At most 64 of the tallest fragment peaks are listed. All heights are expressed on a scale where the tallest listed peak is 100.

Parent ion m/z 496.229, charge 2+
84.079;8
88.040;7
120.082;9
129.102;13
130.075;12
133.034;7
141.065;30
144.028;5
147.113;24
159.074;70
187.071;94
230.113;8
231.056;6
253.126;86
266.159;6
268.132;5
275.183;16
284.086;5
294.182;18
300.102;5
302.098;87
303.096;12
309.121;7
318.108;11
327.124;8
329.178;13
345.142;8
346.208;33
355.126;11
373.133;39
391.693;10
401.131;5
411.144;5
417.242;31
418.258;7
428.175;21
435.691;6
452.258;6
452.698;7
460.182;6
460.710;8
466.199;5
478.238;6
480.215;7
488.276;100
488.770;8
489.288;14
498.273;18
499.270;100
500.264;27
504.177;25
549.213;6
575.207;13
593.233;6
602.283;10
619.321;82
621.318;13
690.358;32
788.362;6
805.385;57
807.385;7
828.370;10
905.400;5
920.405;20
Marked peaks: y1 +K 147.11 | y3 +AQ 346.21 | y4 +A 417.24 | y5 +A 488.28 | y6 +M 619.32 | y7 +A 690.36 | y8 +D 805.39 | y9 +D 920.41 | y9 2+ 460.71 | b2 +AD 187.07 | b3 +D 302.10 | b4 +A 373.13 | b5 +M 504.18 | b6 +A 575.21 | y1-H2O 129.10 | y3-NH3 329.18 | y8-NH3 788.36 | b3-H2O 284.09 | b4-H2O 355.13 | a2 159.07 | a4 345.14 | internal-DAM 318.11 | immonium K-NH3 84.08 | immonium D 88.04
Possible peptides:
  ADDAMAAAQK (confidence 90%)
Modifications: none
Elemental formula: C39H66N12O16S
Calculated monoisotopic mass: 990.4440 Da
Share of listed intensity explained: 59%
Protein: Major outer membrane lipoprotein (oprI, Q88KG8)
Protein positions: 52-61
Protein's organism: Pseudomonas putida
Order not shown by the fragments: A8-Q9

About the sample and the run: Sampled organism(s): Pseudomonas putida KT2440. Recorded for this sample: strain: KT2440; material: cell pellet; time: 10 hours. Protein cleavage by trypsin. Instrument = 6550 iFunnel Q-TOF LC/MS.